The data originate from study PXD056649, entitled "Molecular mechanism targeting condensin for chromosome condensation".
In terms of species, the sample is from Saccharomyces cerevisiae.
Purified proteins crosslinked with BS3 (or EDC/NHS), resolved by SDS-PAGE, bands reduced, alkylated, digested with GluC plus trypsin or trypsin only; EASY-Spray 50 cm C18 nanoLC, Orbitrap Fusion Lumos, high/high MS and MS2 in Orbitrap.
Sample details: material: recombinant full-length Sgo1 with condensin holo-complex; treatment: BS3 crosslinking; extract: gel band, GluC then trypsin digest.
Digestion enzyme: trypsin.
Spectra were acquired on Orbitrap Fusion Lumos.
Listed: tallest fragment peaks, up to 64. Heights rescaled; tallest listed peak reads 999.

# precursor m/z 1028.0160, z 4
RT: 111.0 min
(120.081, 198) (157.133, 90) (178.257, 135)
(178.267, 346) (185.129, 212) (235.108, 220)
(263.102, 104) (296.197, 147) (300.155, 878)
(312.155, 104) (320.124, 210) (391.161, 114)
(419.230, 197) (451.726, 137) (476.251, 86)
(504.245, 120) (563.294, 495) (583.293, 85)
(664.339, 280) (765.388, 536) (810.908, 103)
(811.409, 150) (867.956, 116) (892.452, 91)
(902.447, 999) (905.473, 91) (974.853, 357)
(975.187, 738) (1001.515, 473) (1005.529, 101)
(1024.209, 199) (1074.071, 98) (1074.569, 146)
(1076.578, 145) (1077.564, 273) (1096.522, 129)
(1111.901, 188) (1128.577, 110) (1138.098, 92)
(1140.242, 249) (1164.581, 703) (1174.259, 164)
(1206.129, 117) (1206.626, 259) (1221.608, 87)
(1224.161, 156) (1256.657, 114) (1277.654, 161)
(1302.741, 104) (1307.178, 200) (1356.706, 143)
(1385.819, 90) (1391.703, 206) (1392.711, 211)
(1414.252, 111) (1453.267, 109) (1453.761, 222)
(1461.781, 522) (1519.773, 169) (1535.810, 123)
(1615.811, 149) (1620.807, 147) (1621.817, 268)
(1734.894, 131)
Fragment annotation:
y(4)+ 563.294
y(5)+ +T 664.339
y(6)+ +T 765.388
y(7)+ +H 902.447
y(7)++ 451.726
y(8)+ +V 1001.515
y(9)+ +Y 1164.581
y(10)+ +I 1277.654
y(11)+ +N 1391.703
y(12)+ +Q 1519.773
y(13)+ +T 1620.807
y(13)++ 810.908
y(20)++ 1206.129
y(21)++ +T 1256.657
y(22)++ +T 1307.178
y(23)++ +V 1356.706
y(25)++ +PI 1461.781
y(25)+++ 974.853
y(32)+++ 1221.608
b(2)+ +LA 185.129
b(3)+ +D 300.155
b(5)+ +FG 504.245
b(20)++ 1096.522
y(25)-NH3++ 1453.267
a(2)+ 157.133
a(5)+ 476.251
int DF-CO 235.108
int DF 263.102
int DFG 320.124
int ADFG 391.161
imm. F 120.081
y(13)++ M+1 811.409
y(25)+++ M+1 975.187
y(20)++ M+1 1206.626
y(11)+ M+1 1392.711
y(25)-NH3++ M+1 1453.761
y(13)+ M+1 1621.817
Candidate: LADFGSTSTC[+57.0215]FPIVTTHQDIALLTQNIYVHTTPQYR
Confidence: firm, 99%
Calculated monoisotopic mass: 4108.0364 Da
Bonds covered: 20 of 35
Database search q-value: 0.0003
Source protein: Serine/threonine-protein kinase AKL1 (AKL1, P38080)
Observed mass: 4108.035 Da
Order not fixed by the main ion series: L1-A2, S6-F11, P12-I13, H17-I20, A21-L23, P33-R36